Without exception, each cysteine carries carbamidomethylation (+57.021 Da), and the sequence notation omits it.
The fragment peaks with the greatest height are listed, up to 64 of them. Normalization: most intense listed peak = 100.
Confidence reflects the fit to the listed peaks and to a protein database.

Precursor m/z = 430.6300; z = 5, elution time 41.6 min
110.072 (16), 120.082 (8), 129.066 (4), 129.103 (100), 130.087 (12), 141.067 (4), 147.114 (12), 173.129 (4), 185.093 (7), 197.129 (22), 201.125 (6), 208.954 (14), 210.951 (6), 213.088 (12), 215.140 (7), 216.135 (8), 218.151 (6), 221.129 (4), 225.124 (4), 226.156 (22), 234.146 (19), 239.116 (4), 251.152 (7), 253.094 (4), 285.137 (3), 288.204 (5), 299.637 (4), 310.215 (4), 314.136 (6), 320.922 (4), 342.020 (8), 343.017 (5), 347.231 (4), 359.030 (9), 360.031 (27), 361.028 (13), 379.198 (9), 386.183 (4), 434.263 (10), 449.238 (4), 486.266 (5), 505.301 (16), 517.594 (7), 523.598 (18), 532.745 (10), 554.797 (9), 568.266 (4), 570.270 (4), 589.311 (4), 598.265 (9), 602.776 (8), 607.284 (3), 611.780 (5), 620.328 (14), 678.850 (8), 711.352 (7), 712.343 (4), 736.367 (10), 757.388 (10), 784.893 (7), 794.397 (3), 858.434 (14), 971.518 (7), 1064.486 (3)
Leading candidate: ELIPKPDTFHLTHDASLSK
Match confidence: very likely, 90%
Formula: C97H153N25O30 | Theoretical neutral mass: 2148.1215 Da | Precursor error: -3.7 ppm | Matched intensity: 57% | Bonds covered: 13 of 18 | Protein: Leucine-rich repeat-containing protein 36 (LRRC36, Q1X8D7) | Protein positions: 291-309 | Protein's organism: Homo sapiens
What each peak is:
imm. H 110.072
imm. F 120.082
y1-H2O 129.103
y1-NH3 130.087
y1 147.114
a2 215.140
y2-H2O 216.135
b2-H2O 225.124
y2 234.146
PDT internal 314.136
y3 347.231
y7++ 379.198
TFH internal 386.183
y4 434.263
y9++ 486.266
y5 505.301
y14+++ 523.598
y10++ 554.797
PDTFH internal 598.265
y6 620.328
y12++ 678.850
PDTFHL internal 711.352
y13++ 736.367
y7 757.388
y14++ 784.893
y8 858.434
y9 971.518

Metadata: The sample was prepared from Homo sapiens. The proteins underwent trypsin digestion. Precursor fragmentation: HCD.